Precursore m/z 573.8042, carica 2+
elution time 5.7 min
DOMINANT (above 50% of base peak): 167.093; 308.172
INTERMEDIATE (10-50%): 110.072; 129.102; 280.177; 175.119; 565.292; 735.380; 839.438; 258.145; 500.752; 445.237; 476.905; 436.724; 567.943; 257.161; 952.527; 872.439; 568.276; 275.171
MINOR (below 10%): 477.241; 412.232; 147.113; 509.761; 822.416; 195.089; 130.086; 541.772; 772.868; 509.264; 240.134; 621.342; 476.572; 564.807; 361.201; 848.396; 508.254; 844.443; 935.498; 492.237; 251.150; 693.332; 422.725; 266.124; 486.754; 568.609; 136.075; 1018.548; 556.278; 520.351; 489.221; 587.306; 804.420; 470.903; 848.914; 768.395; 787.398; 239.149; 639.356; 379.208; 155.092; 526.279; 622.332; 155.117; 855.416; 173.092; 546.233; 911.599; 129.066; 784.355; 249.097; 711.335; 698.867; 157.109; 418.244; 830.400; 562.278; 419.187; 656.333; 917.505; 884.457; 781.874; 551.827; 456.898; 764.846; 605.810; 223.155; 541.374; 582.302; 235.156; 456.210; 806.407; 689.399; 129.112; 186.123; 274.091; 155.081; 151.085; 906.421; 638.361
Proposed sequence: H(+57.02)LAELNHQK
Confidence: 65%
Not ruled out: (+57.02)-HLAELNHQK [25%]
Too few site-determining ions to place the modification firmly.
Protein's organism: Homo sapiens
Ion assignments under the best match: 110.072: immonium H; 129.102: y1-H2O; 130.086: y1-NH3; 147.113: y1; 167.093: a1; 257.161: y2-H2O; 258.145: y2-NH3; 266.124: internal HQ; 275.171: y2; 280.177: a2; 308.172: b2; 361.201: b3-H2O; 379.208: b3; 412.232: y3; 436.724: b7(2+); 492.237: b8-NH3(2+); 500.752: b8(2+); 508.254: b4; 526.279: y4; 564.807: p-H2O(2+); 565.292: p-NH3(2+); 621.342: b5; 622.332: y5-NH3; 639.356: y5; 735.380: b6; 768.395: y6; 822.416: y7-NH3; 839.438: y7; 844.443: a7; 855.416: b7-NH3; 872.439: b7; 935.498: y8-NH3; 952.527: y8

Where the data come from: Sample: Homo sapiens. The study asks which proteins glioblastoma cells secrete under hypoxia in a PERK-dependent way. Conditioned serum-free media from LN308 cells were collected after 72 h under hypoxia or normoxia, with or without the PERK inhibitor GSK2606414, and analysed by label-free shotgun proteomics. Sample conditions: strain: LN308 glioblastoma cell line; material: conditioned medium (secretome); medium: serum-free DMEM; extract: ethanol-precipitated proteins, tryptic digest. Enzyme used for proteolysis: trypsin. Tandem mass spectra were obtained on Q Exactive by means of HCD fragmentation.